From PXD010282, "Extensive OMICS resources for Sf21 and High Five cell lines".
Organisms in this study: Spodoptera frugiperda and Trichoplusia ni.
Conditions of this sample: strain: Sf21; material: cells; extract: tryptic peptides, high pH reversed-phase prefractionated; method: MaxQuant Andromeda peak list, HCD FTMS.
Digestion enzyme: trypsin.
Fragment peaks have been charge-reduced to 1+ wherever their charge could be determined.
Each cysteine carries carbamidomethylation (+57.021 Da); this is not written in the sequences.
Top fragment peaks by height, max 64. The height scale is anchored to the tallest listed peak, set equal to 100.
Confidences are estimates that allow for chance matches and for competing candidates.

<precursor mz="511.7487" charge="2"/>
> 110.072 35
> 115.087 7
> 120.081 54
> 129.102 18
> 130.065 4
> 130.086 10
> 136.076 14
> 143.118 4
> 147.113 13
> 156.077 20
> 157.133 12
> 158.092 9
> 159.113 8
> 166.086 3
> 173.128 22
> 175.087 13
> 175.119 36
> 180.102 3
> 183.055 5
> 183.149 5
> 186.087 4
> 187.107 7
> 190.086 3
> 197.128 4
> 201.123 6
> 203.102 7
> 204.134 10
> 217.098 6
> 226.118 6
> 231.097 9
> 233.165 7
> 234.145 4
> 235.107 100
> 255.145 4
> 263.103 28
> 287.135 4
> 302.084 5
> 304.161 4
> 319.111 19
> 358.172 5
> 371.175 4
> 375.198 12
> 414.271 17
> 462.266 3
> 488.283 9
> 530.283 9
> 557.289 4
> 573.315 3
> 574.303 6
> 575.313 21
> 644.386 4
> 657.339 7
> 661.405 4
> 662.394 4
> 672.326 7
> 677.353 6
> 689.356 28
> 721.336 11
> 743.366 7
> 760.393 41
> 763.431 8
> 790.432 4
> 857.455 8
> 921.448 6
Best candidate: DFANSLAER (confidence 0.99)
Modifications: none
Chemical formula: C43H67N13O16
Monoisotopic mass: 1021.4829 Da
Intensity explained: 51%
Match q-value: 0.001
Observed mass: 1021.483 Da
Cleavage: one end was not made by the enzyme
What each peak is:
120.081,Imm-F
158.092,y1-17
173.128,int(SL-28)
175.119,y1
186.087,int(AN)
201.123,int(SL)
235.107,a2
263.103,b2
287.135,y2-17
304.161,y2
358.172,y3-17
375.198,y3
488.283,y4
575.313,y5
672.326,y6-17
689.356,y6
743.366,y7-17
760.393,y7